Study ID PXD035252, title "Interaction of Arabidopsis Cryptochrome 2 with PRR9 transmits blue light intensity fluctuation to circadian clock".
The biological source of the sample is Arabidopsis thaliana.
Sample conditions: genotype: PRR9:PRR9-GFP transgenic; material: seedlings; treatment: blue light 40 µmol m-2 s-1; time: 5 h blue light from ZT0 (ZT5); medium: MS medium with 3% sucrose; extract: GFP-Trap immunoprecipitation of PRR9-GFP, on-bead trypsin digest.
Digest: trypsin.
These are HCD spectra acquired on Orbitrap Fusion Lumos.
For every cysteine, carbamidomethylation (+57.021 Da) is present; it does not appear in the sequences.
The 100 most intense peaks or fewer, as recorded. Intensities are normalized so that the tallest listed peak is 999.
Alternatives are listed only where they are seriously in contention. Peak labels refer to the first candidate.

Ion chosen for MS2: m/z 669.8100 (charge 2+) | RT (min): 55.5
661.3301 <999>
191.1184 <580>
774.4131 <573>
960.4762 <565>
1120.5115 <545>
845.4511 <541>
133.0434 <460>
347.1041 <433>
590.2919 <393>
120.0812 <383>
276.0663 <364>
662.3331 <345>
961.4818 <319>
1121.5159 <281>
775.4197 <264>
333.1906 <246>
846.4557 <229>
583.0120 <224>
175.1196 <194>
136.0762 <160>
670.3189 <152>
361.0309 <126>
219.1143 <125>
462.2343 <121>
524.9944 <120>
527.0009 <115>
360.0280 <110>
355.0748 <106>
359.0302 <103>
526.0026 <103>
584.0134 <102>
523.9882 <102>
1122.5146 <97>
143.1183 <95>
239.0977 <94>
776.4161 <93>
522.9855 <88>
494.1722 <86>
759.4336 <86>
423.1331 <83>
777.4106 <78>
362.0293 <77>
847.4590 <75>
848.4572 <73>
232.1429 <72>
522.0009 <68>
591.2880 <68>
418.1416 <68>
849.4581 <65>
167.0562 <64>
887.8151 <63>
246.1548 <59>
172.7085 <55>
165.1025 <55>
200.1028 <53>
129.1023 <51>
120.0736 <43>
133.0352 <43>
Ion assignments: y1 175.1196, y2 246.1548, y3 333.1906, y4 462.2343, y5 590.2919, y6 661.3301, y7 774.4131, y8 845.4511, y9 960.4762, y10 1120.5115, b2 219.1143, b4 494.1722, a2 191.1184, AQ internal 200.1028, CD internal 276.0663, CDA internal 347.1041, FCD internal 423.1331, F immonium 120.0812, C(cam) immonium 133.0434, y6 isotope 662.3331, y7 isotope 775.4197, y7 2nd isotope 776.4161, y8 isotope 846.4557, y8 2nd isotope 847.4590, y8 3rd isotope 848.4572, y9 isotope 961.4818, y10 isotope 1121.5159, y10 2nd isotope 1122.5146
Candidate: AFCDALAQESAR [0.99]
Chemical formula: C55H87N17O20S
Calculated mass: 1337.6034 Da
Error: +1.5 ppm
Matched intensity: 76%
Backbone bonds with an ion: 10 of 11
Neutral mass: 1337.605 Da